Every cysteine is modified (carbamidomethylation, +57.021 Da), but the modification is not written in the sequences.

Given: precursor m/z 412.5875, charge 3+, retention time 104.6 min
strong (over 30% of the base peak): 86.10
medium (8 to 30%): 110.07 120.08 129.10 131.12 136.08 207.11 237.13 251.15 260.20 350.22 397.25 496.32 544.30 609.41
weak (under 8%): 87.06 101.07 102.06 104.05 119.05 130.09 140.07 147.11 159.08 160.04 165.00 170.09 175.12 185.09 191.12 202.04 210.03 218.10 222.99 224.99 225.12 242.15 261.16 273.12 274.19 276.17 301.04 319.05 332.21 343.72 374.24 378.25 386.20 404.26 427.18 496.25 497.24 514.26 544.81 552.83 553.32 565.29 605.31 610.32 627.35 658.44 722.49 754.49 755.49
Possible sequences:
1. IQTGNLLVHLK: high, 99%
Calculated monoisotopic mass: 1234.7398 Da
Precursor mass error: +0.7 ppm
Matched intensity: 61%
Precursor neutral mass: 1234.741 Da
Assignments: L/I immonium 86.10 | y4+ 496.32 | y1-H2O+ 129.10 | int. LVH 350.22 | y5+ 609.41 | y3+ 397.25 | H immonium 110.07 | int. VH 237.13 | int. HL 251.15 | y2+ 260.20 | y1+ 147.11 | N immonium 87.06 | int. TG 159.08 | b2+ 242.15 | y6+ 722.49 | int. TGN 273.12 | Q immonium 101.07 | y1-NH3+ 130.09 | b5-H2O+ 496.25 | y10-NH3++ 553.32 | y10-H2O++ 552.83 | b5-NH3+ 497.24 | int. TGNL 386.20 | y9+++ 332.21 | b5+ 514.26 | b6-NH3+ 610.32 | b6+ 627.35 | b2-NH3+ 225.12

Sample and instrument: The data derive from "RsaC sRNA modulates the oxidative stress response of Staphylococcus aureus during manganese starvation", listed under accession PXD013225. The sample originates from Staphylococcus aureus. Conditions of this sample: material: cytoplasmic proteins; method: label-free nanoLC-MS/MS. The protease used was trypsin.